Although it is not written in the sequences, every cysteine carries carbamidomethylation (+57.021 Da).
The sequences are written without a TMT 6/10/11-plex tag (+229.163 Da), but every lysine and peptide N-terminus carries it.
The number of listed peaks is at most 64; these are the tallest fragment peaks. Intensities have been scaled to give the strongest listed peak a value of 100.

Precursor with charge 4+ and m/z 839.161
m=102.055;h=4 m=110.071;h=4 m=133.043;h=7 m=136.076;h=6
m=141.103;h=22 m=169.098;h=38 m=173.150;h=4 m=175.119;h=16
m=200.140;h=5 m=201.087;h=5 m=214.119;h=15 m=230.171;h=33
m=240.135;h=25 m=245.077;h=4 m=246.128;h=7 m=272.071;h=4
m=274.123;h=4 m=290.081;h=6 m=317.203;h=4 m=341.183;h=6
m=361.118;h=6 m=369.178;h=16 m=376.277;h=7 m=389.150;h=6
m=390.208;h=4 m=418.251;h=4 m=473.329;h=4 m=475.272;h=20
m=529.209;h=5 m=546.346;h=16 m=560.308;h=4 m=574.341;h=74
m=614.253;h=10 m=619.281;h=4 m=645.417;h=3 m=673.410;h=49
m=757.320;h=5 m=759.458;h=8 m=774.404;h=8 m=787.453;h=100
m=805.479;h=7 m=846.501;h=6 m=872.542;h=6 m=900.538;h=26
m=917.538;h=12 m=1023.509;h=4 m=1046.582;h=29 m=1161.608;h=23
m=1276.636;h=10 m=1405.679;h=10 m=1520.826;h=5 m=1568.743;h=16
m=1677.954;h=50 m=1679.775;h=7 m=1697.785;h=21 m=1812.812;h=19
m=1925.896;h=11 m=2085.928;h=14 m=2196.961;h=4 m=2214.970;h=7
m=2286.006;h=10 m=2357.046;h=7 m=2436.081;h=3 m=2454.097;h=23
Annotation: Imm-E 102.055, Imm-C(cam) 133.043, Imm-Y 136.076, int PA-CO 141.103, int PA 169.098, y1 175.119, int AE 201.087, int VN 214.119, whole tag 230.171, int PAA 240.135, int DE 245.077, int CL-CO 246.128, int EC-H2O 272.071, int CL 274.123, int EC 290.081, b1 317.203, int AEC 361.118, int PAAE 369.178, int CLD 389.150, b2 418.251, b3 475.272, int PAAEC 529.209, a4 546.346, b4 574.341, a5 645.417, b5 673.410, a6 759.458, b6 787.453, y5 846.501, a7 872.542, b7 900.538, y6 917.538, y7 1046.582, y8 1161.608, y9 1276.636, y10 1405.679, y11 1568.743, y12-H2O 1679.775, y12 1697.785, y13 1812.812, y14 1925.896, y15 2085.928, y16-H2O 2196.961, y16 2214.970, y17 2286.006, y18 2357.046, y19-H2O 2436.081, y19 2454.097
Peptide: STGVVNIPAAECLDEYEDDEAGQKER
ID confidence: 0.99
Formula: C135[13C]8H227N35[15N]2O53S
Theoretical neutral mass: 3352.6135 Da
Bonds covered: 22 of 25
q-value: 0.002
Source protein: PRKC apoptosis WT1 regulator protein (PAWR, Q96IZ0)
Location: 162-187
Taxon: Homo sapiens
Measured neutral mass: 3352.615 Da
Residues the ladder does not order: G22-E25

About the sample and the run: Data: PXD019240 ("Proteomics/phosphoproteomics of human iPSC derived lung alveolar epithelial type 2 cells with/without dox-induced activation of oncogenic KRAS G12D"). Sampled organism(s): Homo sapiens. Conditions of this sample: strain: iPSC line with NKX2-1 GFP and SFTPC tdTomato reporters; material: iPSC-derived alveolar epithelial type 2 cells; genotype: doxycycline-inducible KRAS G12D in AAVS1; extract: whole proteome; tmt mix: doxycycline vs vehicle. The proteins had been digested by trypsin. Measured on Q Exactive HF-X. Note that fragments of known charge are reported as if singly charged.